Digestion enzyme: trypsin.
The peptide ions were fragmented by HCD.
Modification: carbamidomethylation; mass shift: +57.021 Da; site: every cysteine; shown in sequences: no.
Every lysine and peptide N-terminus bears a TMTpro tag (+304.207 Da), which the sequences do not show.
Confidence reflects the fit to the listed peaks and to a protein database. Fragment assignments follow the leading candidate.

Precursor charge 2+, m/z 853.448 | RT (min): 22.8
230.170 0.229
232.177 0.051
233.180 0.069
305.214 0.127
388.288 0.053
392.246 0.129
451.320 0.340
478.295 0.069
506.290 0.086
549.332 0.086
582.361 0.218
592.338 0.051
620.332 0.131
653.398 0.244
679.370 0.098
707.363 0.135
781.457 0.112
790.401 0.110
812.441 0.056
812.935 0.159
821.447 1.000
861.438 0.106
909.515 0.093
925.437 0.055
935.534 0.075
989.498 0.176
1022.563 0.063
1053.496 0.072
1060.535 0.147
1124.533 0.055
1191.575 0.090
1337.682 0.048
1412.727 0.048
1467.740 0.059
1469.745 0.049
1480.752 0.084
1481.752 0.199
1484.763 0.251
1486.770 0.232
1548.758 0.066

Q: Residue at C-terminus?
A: That is lysine (K).

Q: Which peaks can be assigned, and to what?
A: 451.320 [y1 +K], 582.361 [y2 +M], 653.398 [y3 +A], 781.457 [y4 +Q], 392.246 [b1 +S], 506.290 [b2 +N], 620.332 [b3 +N], 707.363 [b4 +S], 925.437 [b6 +M[+15.9949]A], 1053.496 [b7 +Q], 1124.533 [b8 +A], 935.534 [y6-CH4SO], 1022.563 [y7-CH4SO], 790.401 [b5-CH4SO], 861.438 [b6-CH4SO], 989.498 [b7-CH4SO], 1060.535 [b8-CH4SO], 1191.575 [b9-CH4SO], 478.295 [a2], 592.338 [a3], 679.370 [a4], 821.447 [p-CH4SO++], 305.214 [whole tag]

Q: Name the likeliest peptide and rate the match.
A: SNNSM[+15.9949]AQAMK (99%)